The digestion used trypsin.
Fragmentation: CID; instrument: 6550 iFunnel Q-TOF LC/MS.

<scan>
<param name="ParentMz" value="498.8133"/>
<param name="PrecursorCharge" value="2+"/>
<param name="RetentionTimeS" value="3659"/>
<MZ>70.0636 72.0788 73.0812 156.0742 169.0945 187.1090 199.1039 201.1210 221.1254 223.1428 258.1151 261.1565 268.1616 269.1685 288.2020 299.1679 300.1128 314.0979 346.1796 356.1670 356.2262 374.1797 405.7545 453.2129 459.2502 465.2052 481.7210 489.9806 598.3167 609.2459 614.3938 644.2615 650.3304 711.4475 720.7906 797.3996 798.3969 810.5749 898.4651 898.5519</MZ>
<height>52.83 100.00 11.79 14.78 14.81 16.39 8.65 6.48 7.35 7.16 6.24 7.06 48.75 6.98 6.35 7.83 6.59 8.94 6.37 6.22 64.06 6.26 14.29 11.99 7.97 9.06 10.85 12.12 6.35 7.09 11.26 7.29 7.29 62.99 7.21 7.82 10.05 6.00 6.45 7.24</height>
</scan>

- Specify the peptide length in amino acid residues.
  Number of residues: 9.

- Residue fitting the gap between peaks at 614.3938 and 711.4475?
  The two peaks differ by 97.0537; this matches proline (P), residue mass 97.0528.

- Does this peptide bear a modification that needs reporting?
  Modifications to report: none.

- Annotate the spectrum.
  288.20 y2 +LR, 614.39 y5 +LVN, 711.45 y6 +P, 356.23 y6++, 405.75 y7++ +V, 187.11 b2 +VS, 169.09 b2-H2O, 268.16 b3-H2O, 70.06 Imm-P, 72.08 Imm-V, 73.08 Imm-V 13C

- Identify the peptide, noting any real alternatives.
  VSVPLVNLR - 0.98

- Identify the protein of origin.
  Purple acid phosphatase (L484_000649, W9SPY4, Morus notabilis), residues 92 to 100 (shared; other genes: 1).

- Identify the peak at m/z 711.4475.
  At m/z 711.4475 the ion is y6, which denotes the last 6 residues (PLVNLR), charge 1+.

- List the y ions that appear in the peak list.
  y2, y5, y6 and y7.